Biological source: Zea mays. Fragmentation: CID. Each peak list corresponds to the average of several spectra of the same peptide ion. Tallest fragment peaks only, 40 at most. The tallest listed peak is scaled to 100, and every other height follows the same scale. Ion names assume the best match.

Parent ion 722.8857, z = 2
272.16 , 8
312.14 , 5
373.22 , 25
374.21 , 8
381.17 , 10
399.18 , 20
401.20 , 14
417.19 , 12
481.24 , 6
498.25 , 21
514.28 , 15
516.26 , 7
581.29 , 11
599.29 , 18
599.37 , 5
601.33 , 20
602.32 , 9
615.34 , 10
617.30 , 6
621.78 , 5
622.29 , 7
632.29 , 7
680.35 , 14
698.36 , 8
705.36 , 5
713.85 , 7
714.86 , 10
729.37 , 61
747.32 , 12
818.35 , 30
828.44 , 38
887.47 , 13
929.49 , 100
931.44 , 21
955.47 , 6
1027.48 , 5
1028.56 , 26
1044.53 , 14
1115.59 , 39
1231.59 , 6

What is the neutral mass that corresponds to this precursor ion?
1443.757 Da [(m/z − 1.00728) × 2].

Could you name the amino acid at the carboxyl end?
Arginine (R).

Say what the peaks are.
272.16 is y2 | 373.22 is y3 | 601.33 is y5 | 729.37 is y6 | 828.44 is y7 | 929.49 is y8 | 1028.56 is y9 | 1115.59 is y10 | 417.19 is b4 | 516.26 is b5 | 617.30 is b6 | 312.14 is b3-H2O | 399.18 is b4-H2O | 498.25 is b5-H2O | 599.29 is b6-H2O | 698.36 is b7-H2O | 955.47 is b9-H2O

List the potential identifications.
ESISVTVQEVTPR [almost certain, 99%]

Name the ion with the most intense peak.
Assignment for m/z 929.49: y8, i.e. the last 8 residues (TVQEVTPR), charge 1+.

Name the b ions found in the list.
b4, b5 and b6.

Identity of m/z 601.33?
The ion y5 gives the peak at m/z 601.33; it corresponds to the last 5 residues (EVTPR), charge 1+.